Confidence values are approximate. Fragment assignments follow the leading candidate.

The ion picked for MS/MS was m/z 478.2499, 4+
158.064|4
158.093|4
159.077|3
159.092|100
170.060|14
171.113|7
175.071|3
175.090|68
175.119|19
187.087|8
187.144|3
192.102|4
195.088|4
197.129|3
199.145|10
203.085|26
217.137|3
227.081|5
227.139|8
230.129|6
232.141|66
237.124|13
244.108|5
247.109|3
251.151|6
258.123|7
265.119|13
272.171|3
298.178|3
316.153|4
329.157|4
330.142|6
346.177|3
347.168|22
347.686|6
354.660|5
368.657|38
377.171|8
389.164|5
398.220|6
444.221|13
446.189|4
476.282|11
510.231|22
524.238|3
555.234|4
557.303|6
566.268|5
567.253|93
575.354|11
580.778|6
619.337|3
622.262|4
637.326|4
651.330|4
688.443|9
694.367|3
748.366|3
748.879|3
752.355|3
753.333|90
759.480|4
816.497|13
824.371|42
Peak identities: {"175.119": "y1", "476.282": "y4", "575.354": "y5", "688.443": "y6", "759.480": "y7", "816.497": "y8", "651.330": "y13++", "748.366": "y15++", "171.113": "b2", "158.093": "y1-NH3", "230.129": "y4-NH3++", "619.337": "y13-CH4SO++", "567.253": "b12-H2O++", "752.355": "b16-H2O++", "637.326": "prec+++"}
Peptide call: IGIMGHSM(+15.99)GGHGALVSTLR (0.90) or IGIM(+15.99)GHSMGGHGALVSTLR (0.10)
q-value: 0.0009
Order not fixed by the main ion series: I1-G2, I3-M4, G5-H6, S7-H11, S16-L18

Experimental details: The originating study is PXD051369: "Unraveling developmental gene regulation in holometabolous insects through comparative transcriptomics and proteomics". Organism(s): Bombyx mori. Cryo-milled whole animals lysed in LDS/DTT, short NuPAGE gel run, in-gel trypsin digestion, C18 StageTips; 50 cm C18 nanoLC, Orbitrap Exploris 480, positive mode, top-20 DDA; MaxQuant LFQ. The sample: material: whole animal; time: egg, freshly laid (white); stage: egg. The peptides come from proteins digested with trypsin. MS instrument: Orbitrap Exploris 480 | fragmentation: HCD.